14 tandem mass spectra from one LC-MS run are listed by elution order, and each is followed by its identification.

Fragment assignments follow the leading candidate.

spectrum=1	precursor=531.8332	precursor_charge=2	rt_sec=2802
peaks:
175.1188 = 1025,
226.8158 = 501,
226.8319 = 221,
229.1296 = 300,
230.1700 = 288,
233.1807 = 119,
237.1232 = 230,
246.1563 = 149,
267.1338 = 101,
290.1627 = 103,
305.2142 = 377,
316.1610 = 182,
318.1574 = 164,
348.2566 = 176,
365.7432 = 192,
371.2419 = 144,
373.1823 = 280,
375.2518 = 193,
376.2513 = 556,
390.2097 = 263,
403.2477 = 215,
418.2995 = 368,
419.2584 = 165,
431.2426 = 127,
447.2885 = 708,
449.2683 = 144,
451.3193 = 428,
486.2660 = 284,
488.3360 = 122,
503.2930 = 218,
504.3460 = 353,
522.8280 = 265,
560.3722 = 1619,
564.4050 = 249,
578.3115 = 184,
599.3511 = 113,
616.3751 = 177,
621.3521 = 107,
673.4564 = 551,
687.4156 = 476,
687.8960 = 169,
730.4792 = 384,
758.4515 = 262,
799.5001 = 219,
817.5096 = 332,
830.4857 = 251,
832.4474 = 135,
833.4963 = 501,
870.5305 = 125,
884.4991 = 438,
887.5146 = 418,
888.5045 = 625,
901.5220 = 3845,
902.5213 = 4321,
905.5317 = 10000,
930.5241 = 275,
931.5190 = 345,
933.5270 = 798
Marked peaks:
175.1188 y1
229.1296 y2-NH3
246.1563 y2
305.2142 cleaved tag
316.1610 y3-NH3
348.2566 a1
373.1823 y4-NH3
376.2513 b1
390.2097 y4
447.2885 b2
486.2660 y5-NH3
503.2930 y5
522.8280 parent-H2O^2
560.3722 b3
599.3511 y6-NH3
616.3751 y6
673.4564 b4
687.4156 y7
730.4792 b5
799.5001 b6-H2O
817.5096 b6
870.5305 b7-H2O
Putative peptide: (tmtpro)-AAIIGSAR (confident, 99%)
Formula: C40[13C]7H84N12[15N]2O13 | Monoisotopic mass: 1061.6518 Da | Share of listed intensity explained: 24%

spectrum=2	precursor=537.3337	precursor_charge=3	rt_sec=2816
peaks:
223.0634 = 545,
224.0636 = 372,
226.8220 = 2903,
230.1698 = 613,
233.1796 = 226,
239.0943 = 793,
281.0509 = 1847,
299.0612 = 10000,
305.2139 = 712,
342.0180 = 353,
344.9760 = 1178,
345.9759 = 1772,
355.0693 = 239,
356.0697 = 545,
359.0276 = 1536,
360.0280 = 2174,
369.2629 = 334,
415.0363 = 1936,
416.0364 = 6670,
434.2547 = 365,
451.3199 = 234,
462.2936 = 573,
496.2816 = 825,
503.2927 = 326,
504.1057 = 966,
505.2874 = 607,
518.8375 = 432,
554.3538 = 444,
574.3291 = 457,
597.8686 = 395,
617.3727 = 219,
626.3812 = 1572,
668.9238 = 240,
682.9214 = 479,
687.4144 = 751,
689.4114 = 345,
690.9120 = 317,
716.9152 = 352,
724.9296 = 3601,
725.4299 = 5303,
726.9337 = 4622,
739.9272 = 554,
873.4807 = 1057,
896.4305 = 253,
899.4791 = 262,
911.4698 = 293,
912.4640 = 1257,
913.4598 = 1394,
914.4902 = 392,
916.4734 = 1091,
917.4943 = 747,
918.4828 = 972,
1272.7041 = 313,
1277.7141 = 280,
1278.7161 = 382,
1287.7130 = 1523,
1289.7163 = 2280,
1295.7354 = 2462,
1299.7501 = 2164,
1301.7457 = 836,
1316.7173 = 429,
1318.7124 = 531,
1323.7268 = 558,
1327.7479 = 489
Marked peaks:
305.2139 cleaved tag
369.2629 b1^2
462.2936 b3^2
503.2927 y5
518.8375 b4^2
554.3538 b5^2
574.3291 y6
597.8686 b6^2
617.3727 b7-H2O^2
626.3812 b7^2
682.9214 b8^2
687.4144 y7
873.4807 y9
Putative peptide: (tmtpro)-K(tmtpro)GEIASGIAR (probable, 90%)
Formula: C58[13C]14H126N16[15N]4O20 | Monoisotopic mass: 1608.9808 Da | Share of listed intensity explained: 10%

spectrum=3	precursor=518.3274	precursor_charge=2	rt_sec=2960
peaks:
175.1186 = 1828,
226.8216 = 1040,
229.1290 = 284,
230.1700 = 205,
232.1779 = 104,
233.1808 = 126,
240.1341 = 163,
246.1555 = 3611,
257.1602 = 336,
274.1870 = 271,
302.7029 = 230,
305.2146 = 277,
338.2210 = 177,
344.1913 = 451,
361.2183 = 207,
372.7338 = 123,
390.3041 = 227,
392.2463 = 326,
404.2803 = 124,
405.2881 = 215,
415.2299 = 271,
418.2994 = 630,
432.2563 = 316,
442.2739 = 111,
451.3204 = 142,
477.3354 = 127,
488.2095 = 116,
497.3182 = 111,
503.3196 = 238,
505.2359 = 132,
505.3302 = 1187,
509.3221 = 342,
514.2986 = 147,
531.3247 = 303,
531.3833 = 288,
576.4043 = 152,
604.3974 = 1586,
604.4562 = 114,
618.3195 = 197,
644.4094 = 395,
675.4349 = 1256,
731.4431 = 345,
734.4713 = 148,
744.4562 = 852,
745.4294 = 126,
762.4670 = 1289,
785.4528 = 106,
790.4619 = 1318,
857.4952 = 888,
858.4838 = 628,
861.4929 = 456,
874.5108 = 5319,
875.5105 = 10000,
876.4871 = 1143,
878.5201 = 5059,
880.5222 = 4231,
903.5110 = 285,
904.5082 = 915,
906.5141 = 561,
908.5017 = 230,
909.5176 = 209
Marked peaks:
175.1186 y1
257.1602 y2-NH3
274.1870 y2
305.2146 cleaved tag
344.1913 y3-NH3
361.2183 y3
392.2463 b1
415.2299 y4-NH3
432.2563 y4
477.3354 a2
505.3302 b2
509.3221 parent-H2O^2
514.2986 y5-NH3
531.3247 y5
576.4043 a3
604.3974 b3
644.4094 y6
675.4349 b4
734.4713 a5
744.4562 b5-H2O
762.4670 b5
Putative peptide: (tmtpro)-SLVASVR (confident, 99%)
Formula: C39[13C]7H83N11[15N]2O13 | Monoisotopic mass: 1034.6409 Da | Share of listed intensity explained: 23%

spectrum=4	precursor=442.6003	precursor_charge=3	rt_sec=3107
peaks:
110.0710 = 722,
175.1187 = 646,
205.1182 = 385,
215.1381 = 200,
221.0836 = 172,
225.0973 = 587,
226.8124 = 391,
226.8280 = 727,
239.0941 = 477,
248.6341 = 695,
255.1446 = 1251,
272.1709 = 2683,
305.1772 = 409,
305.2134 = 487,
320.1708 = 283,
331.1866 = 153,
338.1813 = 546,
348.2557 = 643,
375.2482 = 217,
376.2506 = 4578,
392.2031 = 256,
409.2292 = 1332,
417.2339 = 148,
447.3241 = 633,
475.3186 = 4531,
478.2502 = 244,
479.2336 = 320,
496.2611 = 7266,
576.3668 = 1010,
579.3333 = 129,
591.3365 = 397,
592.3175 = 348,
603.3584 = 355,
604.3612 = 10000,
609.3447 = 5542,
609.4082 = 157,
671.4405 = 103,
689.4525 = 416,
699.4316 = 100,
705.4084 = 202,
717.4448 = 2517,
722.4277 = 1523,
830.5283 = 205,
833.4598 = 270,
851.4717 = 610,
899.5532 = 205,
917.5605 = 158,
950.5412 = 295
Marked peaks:
110.0710 imm(H)
175.1187 y1
205.1182 y3^2
225.0973 internal-SH
248.6341 y4^2
255.1446 y2-NH3
272.1709 y2
305.1772 y5^2
305.2134 cleaved tag
320.1708 internal-LSH-H2O
338.1813 internal-LSH
348.2557 a1
376.2506 b1
392.2031 y3-NH3
409.2292 y3
417.2339 y7-H2O^2
447.3241 a2
475.3186 b2
478.2502 y4-H2O
479.2336 y4-NH3
496.2611 y4
576.3668 a3
591.3365 y5-H2O
592.3175 y5-NH3
604.3612 b3
609.3447 y5
689.4525 a4
699.4316 b4-H2O
705.4084 y6-NH3
717.4448 b4
722.4277 y6
830.5283 b5
833.4598 y7-H2O
851.4717 y7
899.5532 b6-H2O
917.5605 b6
950.5412 y8
Putative peptide: (tmtpro)-AVEILSHPR (confident, 99%)
Formula: C53[13C]7H101N15[15N]2O16 | Monoisotopic mass: 1324.7788 Da | Share of listed intensity explained: 94%

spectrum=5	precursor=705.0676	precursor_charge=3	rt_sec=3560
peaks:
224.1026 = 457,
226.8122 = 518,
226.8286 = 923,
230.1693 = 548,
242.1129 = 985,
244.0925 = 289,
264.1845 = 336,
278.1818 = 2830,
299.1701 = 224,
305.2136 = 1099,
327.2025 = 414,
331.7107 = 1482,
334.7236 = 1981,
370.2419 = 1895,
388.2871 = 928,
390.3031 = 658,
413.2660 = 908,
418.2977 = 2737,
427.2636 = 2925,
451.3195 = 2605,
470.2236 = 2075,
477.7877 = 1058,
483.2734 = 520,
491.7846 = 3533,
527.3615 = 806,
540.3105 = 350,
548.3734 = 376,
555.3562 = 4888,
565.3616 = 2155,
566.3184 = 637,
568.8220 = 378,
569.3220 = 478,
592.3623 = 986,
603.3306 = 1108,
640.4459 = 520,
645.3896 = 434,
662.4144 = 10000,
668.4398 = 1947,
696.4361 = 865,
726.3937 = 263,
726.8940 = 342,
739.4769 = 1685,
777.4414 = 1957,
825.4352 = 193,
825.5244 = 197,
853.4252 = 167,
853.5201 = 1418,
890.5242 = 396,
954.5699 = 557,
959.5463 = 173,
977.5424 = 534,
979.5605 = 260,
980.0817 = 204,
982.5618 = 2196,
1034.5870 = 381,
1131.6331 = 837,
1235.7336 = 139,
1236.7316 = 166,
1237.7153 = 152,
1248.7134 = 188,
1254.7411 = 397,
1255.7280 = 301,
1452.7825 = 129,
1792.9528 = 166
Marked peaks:
224.1026 internal-PGS-H2O
242.1129 internal-PGS
244.0925 internal-NE
278.1818 b2^2
299.1701 internal-LAN
305.2136 cleaved tag
331.7107 y3^2
334.7236 b3^2
370.2419 b4^2
390.3031 a1
418.2977 b1
427.2636 b5^2
451.3195 y1
470.2236 internal-PGSLD
483.2734 b6-NH3^2
491.7846 b6^2
527.3615 a2
540.3105 b7^2
555.3562 b2
565.3616 y2
566.3184 y8^2
568.8220 b8^2
569.3220 b8^2 M+1
603.3306 b9-H2O^2
640.4459 a3
645.3896 y3-NH3
662.4144 y3
668.4398 b3
726.3937 b11^2
726.8940 b11^2 M+1
739.4769 b4
777.4414 y4
825.5244 a5
853.5201 b5
890.5242 y5
954.5699 a6
959.5463 y6-H2O
982.5618 b6
1034.5870 y7
1131.6331 y8
Putative peptide: (tmtpro)-LHLANEPGSLDPNK(tmtpro) (confident, 99%)
Formula: C81[13C]14H155N21[15N]4O28 | Monoisotopic mass: 2112.1824 Da | Share of listed intensity explained: 85%

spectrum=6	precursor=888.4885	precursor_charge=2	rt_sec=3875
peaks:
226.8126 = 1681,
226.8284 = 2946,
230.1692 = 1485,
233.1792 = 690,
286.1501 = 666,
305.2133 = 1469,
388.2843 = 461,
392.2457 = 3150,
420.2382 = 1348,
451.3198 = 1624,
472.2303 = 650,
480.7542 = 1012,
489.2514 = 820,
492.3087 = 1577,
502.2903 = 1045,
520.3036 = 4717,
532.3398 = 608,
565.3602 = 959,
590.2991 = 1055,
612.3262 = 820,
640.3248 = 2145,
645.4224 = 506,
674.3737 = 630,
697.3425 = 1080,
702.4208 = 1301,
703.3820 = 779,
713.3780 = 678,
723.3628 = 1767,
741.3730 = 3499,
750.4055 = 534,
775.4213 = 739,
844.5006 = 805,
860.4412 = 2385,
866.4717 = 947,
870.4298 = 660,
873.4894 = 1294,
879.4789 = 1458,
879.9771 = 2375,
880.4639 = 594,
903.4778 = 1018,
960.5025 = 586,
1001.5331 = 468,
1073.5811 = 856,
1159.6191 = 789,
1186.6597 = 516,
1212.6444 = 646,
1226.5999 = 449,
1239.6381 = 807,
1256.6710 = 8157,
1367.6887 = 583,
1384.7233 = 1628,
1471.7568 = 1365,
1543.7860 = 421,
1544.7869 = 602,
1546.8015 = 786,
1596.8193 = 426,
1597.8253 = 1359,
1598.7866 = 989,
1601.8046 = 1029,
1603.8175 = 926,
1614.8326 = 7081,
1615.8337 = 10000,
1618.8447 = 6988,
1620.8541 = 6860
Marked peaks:
286.1501 y2-NH3
305.2133 cleaved tag
392.2457 b1
472.2303 y3-NH3
489.2514 y3
492.3087 a2
502.2903 b2-H2O
520.3036 b2
590.2991 y4
674.3737 b4
703.3820 y5
775.4213 b5
873.4894 y7
879.4789 parent-H2O^2
879.9771 parent-NH3^2
903.4778 b6
960.5025 b7
1001.5331 y8
1073.5811 b8
1159.6191 y10
1186.6597 b9
1239.6381 y11-NH3
1256.6710 y11
1367.6887 y12-NH3
1384.7233 y12
Putative peptide: (tmtpro)-SQPGTQGLLTWQR (confident, 99%)
Formula: C72[13C]7H127N21[15N]2O23 | Monoisotopic mass: 1774.9651 Da | Share of listed intensity explained: 35%

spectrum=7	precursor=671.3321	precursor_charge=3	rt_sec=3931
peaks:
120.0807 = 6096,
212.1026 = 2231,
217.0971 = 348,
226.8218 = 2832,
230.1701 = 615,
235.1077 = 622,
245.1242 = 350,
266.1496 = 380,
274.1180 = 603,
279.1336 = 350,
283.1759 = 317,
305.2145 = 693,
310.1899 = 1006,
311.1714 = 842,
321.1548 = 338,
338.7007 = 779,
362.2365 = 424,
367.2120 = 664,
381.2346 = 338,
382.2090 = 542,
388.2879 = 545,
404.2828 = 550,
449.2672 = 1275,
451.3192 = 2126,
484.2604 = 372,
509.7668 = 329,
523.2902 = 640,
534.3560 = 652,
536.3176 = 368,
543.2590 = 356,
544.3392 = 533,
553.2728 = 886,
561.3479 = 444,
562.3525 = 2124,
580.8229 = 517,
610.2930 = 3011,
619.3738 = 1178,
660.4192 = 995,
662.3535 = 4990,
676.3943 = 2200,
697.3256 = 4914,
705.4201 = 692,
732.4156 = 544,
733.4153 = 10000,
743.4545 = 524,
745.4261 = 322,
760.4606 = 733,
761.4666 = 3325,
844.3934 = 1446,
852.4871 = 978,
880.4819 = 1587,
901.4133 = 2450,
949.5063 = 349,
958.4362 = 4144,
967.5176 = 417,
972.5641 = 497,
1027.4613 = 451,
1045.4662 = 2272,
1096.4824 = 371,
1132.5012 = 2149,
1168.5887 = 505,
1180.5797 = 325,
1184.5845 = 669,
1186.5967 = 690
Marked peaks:
120.0807 imm(F)
217.0971 internal-FS-H2O
235.1077 internal-FS
245.1242 y2-NH3
305.2145 cleaved tag
362.2365 b1
449.2672 b2
534.3560 a3
544.3392 b3-H2O
553.2728 y5
562.3525 b3
610.2930 y6
619.3738 b4
676.3943 b5
697.3256 y7
705.4201 a6
733.4153 b6
844.3934 y8
852.4871 a7
880.4819 b7
901.4133 y9
949.5063 b8-H2O
958.4362 y10
967.5176 b8
1027.4613 y11-H2O
1045.4662 y11
1132.5012 y12
1168.5887 b11
Putative peptide: (tmtpro)-GSLGGGFSSGGFSGGSFSR (confident, 99%)
Formula: C81[13C]7H131N23[15N]2O29 | Monoisotopic mass: 2010.9720 Da | Share of listed intensity explained: 62%

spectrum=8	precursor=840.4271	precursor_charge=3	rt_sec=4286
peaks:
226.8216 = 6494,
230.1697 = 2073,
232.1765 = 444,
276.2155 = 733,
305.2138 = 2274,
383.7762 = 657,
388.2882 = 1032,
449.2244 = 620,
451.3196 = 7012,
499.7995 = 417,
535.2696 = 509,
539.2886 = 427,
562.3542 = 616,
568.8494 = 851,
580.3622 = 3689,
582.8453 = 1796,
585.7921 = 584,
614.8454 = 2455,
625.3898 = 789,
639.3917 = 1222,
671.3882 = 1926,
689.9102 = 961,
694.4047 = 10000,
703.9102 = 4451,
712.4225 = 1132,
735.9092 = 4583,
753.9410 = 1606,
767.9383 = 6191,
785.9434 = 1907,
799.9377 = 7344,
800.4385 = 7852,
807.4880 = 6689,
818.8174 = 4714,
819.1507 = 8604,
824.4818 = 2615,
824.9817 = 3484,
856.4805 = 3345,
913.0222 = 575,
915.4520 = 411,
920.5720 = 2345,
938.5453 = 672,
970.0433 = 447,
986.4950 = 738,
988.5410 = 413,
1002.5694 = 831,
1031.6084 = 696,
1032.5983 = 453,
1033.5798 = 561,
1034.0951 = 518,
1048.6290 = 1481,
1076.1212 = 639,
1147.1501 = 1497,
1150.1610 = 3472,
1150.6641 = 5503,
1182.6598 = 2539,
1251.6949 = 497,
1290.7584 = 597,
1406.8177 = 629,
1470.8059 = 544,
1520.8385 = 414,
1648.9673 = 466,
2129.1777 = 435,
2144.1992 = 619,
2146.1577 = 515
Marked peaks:
305.2138 cleaved tag
451.3196 y1
562.3542 y2-H2O
580.3622 y2
694.4047 y3
915.4520 b6
986.4950 b7
988.5410 y5
Putative peptide: (tmtpro)-M(ox)GYGVSATTGTANFFNEK(tmtpro) (probable, 90%)
Formula: C99[13C]14H173N23[15N]4O35S | Monoisotopic mass: 2518.2659 Da | Share of listed intensity explained: 18%
Probable co-eluting peptide: (tmtpro)-M(ox)K(tmtpro)NTELEQLINEK(tmtpro) [z=3] - y4 807.4880, y5 920.5720, y6 1048.6290, y8 1290.7584, b7 1470.8059, y10 1520.8385

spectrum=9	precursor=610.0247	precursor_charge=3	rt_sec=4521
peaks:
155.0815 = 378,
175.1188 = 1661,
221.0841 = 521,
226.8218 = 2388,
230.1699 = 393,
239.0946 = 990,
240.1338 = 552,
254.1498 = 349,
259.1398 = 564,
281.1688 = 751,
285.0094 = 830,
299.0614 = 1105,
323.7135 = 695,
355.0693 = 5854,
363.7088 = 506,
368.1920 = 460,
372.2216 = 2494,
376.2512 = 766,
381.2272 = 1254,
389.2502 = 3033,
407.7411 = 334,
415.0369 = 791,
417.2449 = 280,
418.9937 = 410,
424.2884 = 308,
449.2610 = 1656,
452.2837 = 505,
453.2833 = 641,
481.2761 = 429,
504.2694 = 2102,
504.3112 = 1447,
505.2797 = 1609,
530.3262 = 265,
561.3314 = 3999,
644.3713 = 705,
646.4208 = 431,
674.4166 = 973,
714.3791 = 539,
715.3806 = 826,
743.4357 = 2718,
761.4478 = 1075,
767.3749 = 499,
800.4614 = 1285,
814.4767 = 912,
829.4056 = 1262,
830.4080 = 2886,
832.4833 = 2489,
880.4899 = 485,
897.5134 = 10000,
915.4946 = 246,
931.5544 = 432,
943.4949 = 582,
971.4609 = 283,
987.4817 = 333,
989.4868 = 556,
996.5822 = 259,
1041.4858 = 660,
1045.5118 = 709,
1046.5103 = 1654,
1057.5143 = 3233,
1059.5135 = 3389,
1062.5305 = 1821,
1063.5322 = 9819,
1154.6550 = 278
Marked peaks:
175.1188 y1
254.1498 internal-VPG
363.7088 y6-NH3^2
368.1920 internal-PGVN
372.2216 y6^2
376.2512 b1
417.2449 y3
449.2610 y8^2
481.2761 internal-PGVNL
504.3112 b2
530.3262 y4
561.3314 b3
644.3713 y5
646.4208 a4
674.4166 b4
743.4357 y6
761.4478 b5
800.4614 y7
814.4767 b6-H2O
832.4833 b6
880.4899 y8-NH3
897.5134 y8
931.5544 b7
996.5822 y9
1154.6550 y11
Putative peptide: (tmtpro)-AQGISAVPGVNLIER (confident, 99%)
Formula: C74[13C]7H139N21[15N]2O24 | Monoisotopic mass: 1827.0539 Da | Share of listed intensity explained: 40%

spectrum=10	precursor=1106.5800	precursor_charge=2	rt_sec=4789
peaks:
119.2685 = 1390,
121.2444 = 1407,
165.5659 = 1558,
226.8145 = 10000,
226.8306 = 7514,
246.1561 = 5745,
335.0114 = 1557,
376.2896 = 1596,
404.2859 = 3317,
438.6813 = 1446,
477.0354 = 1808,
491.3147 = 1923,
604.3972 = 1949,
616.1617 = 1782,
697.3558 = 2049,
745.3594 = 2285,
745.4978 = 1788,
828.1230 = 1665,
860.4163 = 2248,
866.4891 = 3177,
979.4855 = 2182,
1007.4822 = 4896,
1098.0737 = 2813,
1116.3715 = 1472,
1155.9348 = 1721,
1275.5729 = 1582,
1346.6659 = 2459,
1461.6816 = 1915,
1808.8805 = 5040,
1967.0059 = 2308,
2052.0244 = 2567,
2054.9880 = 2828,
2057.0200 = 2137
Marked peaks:
246.1561 y2
376.2896 a1
404.2859 b1
491.3147 b2
604.3972 b3
866.4891 b5
1098.0737 parent-NH3^2
1346.6659 y14
1461.6816 y15
1808.8805 y18
1967.0059 b17
Putative peptide: (tmtpro)-VSIFDNAGNVISGATTDAR (probable, 90%)
Formula: C88[13C]7H155N25[15N]2O33 | Monoisotopic mass: 2211.1456 Da | Share of listed intensity explained: 36%

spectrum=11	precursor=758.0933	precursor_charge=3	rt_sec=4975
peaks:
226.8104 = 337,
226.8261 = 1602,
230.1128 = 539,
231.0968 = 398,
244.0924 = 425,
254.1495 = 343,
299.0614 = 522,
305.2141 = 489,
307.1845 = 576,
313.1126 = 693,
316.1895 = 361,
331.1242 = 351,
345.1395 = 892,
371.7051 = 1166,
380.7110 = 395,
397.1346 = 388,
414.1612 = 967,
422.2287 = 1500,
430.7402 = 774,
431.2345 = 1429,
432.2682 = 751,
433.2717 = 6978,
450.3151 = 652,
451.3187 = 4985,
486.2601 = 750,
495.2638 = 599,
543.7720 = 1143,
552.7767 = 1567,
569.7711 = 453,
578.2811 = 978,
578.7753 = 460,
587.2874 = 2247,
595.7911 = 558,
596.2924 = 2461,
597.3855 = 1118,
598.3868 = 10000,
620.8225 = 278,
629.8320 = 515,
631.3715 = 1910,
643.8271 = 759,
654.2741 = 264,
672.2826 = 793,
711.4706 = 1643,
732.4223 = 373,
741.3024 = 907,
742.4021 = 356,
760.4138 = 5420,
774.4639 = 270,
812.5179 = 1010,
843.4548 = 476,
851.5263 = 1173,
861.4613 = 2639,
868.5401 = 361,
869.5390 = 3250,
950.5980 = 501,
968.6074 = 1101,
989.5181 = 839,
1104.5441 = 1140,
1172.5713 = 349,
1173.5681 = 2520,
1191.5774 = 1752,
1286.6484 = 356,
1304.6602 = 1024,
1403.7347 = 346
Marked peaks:
230.1128 internal-TQ
231.0968 internal-TE
244.0924 internal-QD
305.2141 cleaved tag
313.1126 internal-QDS-H2O
331.1242 internal-QDS
345.1395 internal-TQD
433.2717 b1
451.3187 y1
598.3868 y2
631.3715 b3
672.2826 internal-PTETQD
711.4706 y3
732.4223 a4
742.4021 b4-H2O
760.4138 b4
812.5179 y4
843.4548 b5-H2O
851.5263 y5-H2O
861.4613 b5
869.5390 y5
950.5980 y6-H2O
968.6074 y6
989.5181 b6
1104.5441 b7
1173.5681 b8-H2O
1191.5774 b8
1286.6484 b9-H2O
1304.6602 b9
1403.7347 b10
Putative peptide: (tmtpro)-QPTETQDSLVGTLFK(tmtpro) (confident, 99%)
Formula: C89[13C]14H168N20[15N]4O32 | Monoisotopic mass: 2271.2608 Da | Share of listed intensity explained: 66%

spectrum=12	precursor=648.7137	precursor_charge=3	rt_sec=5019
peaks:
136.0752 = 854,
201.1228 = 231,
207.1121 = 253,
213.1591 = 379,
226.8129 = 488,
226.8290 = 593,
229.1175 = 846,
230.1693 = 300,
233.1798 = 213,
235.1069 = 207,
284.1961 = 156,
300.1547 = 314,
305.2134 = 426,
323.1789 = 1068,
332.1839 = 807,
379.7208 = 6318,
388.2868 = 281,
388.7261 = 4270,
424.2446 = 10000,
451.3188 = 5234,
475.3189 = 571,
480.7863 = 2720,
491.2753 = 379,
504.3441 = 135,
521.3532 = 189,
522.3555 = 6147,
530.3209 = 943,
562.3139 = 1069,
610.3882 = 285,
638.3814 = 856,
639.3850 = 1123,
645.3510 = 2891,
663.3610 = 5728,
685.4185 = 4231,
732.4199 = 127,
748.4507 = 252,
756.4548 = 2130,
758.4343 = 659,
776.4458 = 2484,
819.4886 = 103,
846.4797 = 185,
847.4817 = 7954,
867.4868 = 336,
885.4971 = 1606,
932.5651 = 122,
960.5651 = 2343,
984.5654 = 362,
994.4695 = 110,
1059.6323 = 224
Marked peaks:
136.0752 imm(Y)
201.1228 internal-VE-CO
207.1121 internal-AY-CO
213.1591 internal-LV
229.1175 internal-VE
235.1069 internal-AY
284.1961 internal-ALV
300.1547 internal-VEA
305.2134 cleaved tag
451.3188 y1
491.2753 b2
504.3441 y2-H2O
522.3555 y2
562.3139 b3
645.3510 b4-H2O
663.3610 b4
685.4185 y3
748.4507 a5
756.4548 y4
758.4343 b5-H2O
776.4458 b5
819.4886 a6
847.4817 b6
867.4868 y5-H2O
885.4971 y5
932.5651 a7
960.5651 b7
984.5654 y6
1059.6323 b8
Putative peptide: (tmtpro)-DAATIALVEAYAK(tmtpro) (confident, 99%)
Formula: C76[13C]14H148N16[15N]4O26 | Monoisotopic mass: 1943.1225 Da | Share of listed intensity explained: 60%

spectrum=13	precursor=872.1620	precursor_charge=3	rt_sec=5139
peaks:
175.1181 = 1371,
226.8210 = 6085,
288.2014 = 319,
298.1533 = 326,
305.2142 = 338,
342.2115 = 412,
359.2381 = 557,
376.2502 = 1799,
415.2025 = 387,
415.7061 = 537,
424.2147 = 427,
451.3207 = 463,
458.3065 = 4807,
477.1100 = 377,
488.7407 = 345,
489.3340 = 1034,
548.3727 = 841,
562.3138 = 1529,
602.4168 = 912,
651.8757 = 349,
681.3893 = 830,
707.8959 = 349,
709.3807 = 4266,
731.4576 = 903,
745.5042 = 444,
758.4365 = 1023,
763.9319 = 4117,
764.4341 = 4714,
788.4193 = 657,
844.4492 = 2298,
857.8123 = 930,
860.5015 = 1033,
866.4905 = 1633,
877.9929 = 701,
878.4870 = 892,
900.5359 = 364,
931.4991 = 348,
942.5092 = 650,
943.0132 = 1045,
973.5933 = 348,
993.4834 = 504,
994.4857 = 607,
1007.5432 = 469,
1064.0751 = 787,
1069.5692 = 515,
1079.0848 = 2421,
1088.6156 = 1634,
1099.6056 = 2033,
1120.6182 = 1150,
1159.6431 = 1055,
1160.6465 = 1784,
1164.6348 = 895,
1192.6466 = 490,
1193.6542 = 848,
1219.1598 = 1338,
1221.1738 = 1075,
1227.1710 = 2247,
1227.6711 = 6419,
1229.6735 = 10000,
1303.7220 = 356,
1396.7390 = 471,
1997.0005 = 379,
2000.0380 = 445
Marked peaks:
175.1181 y1
288.2014 y2
305.2142 cleaved tag
342.2115 y3-NH3
359.2381 y3
376.2502 b1
458.3065 y4
489.3340 b2
602.4168 b3
709.3807 y19^3
731.4576 b4
758.4365 b11^2
763.9319 y14^2
764.4341 y14^2 M+1
788.4193 y7
860.5015 b5
866.4905 parent-NH3^3
877.9929 y16^2
878.4870 y16^2 M+1
942.5092 y17^2
943.0132 y17^2 M+1
973.5933 b6
1079.0848 b17^2
1088.6156 b7
1099.6056 y10
1396.7390 y13-NH3
Putative peptide: (tmtpro)-ALLEELDLTGRPLTSQDVAIR (confident, 99%)
Formula: C108[13C]7H197N29[15N]2O37 | Monoisotopic mass: 2613.4662 Da | Share of listed intensity explained: 45%

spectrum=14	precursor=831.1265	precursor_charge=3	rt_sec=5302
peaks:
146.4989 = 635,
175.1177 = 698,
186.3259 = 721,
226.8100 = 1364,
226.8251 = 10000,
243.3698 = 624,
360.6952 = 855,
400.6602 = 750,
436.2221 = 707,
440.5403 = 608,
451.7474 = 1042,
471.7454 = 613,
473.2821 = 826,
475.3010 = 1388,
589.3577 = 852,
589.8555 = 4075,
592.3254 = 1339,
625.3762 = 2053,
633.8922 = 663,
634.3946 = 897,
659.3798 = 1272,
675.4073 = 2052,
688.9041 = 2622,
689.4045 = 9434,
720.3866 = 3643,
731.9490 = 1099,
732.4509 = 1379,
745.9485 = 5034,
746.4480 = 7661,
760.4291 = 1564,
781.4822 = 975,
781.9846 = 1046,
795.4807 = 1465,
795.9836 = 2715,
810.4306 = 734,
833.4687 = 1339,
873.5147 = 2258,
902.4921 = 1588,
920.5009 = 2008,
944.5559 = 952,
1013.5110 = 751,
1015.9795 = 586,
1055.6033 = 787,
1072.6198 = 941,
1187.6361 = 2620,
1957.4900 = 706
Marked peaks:
175.1177 y1
473.2821 y4
592.3254 b3
659.3798 y6
720.3866 b4
760.4291 y7
833.4687 b5
873.5147 y8
902.4921 b6-H2O
920.5009 b6
944.5559 y9
1072.6198 y10
1187.6361 y11
Putative peptide: (tmtpro)-ESAQLSLGTIDQALTSVNAIR (confident, 99%)
Formula: C100[13C]7H184N28[15N]2O37 | Monoisotopic mass: 2490.3614 Da | Share of listed intensity explained: 24%

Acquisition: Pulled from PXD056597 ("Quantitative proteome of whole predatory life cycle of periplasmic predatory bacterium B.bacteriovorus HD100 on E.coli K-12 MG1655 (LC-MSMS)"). This one is from Bdellovibrio bacteriovorus HD100. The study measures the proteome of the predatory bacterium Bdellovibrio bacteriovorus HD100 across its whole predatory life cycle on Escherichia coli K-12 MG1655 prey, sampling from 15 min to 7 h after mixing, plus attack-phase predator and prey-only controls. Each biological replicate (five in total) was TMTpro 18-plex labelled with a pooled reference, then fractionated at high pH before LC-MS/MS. Proteins were digested with trypsin. The instrument used was Orbitrap Fusion Lumos.